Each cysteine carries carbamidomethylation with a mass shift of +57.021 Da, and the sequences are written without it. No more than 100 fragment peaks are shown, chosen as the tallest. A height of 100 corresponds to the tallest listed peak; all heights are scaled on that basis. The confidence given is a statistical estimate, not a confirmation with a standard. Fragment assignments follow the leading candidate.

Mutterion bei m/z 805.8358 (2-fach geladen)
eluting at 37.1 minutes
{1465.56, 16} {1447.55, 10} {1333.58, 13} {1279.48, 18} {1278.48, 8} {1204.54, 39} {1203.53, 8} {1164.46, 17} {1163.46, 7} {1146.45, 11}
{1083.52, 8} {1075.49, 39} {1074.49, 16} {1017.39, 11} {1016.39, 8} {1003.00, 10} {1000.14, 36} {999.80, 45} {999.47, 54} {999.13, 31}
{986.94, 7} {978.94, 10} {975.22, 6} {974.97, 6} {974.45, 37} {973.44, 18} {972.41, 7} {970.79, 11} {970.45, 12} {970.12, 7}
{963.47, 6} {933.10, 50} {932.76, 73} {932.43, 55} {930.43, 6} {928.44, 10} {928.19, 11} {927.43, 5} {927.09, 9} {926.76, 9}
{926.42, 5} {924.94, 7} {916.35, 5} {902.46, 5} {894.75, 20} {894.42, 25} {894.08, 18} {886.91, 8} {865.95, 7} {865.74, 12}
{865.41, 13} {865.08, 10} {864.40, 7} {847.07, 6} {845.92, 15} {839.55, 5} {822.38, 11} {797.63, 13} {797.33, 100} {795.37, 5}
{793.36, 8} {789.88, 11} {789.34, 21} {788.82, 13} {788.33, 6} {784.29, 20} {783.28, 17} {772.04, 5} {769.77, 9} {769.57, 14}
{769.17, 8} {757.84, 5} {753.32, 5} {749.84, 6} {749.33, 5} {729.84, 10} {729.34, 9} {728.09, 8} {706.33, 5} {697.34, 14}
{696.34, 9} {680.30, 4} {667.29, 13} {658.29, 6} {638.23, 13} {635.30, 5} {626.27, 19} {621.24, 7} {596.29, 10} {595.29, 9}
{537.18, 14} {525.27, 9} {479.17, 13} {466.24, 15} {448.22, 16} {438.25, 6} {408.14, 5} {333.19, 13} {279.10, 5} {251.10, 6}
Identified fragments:
973.44  y7
783.28  b6-H2O
448.22  y3
1074.49  y8
537.18  b4
333.19  y2
638.23  b5
696.34  y5
595.29  y4
1203.53  y9
1016.39  b8
1278.48  b10
1163.46  b9
251.10  a2
279.10  b2
408.14  b3
Leading candidate: DYEETYNTFDWK
Est. probability: 0.99
Theoretical neutral mass: 1609.6573 Da | Cleavages seen: 8 of 11 | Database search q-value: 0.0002 | Observed mass: 1609.657 Da | Order not shown by the fragments: D1-Y2, Y6-N7, W11-K12

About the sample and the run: organism=Staphylococcus aureus. Experimental condition: strain: USA300 JE2; material: cells; medium: tryptic soy agar with 100 mM MgCl2; time: 24 h growth; extract: streptavidin enrichment of probe-labelled proteins. Proteins were subjected to digestion with trypsin. The fragmentation method was CID, and the measurements were made on LTQ Orbitrap.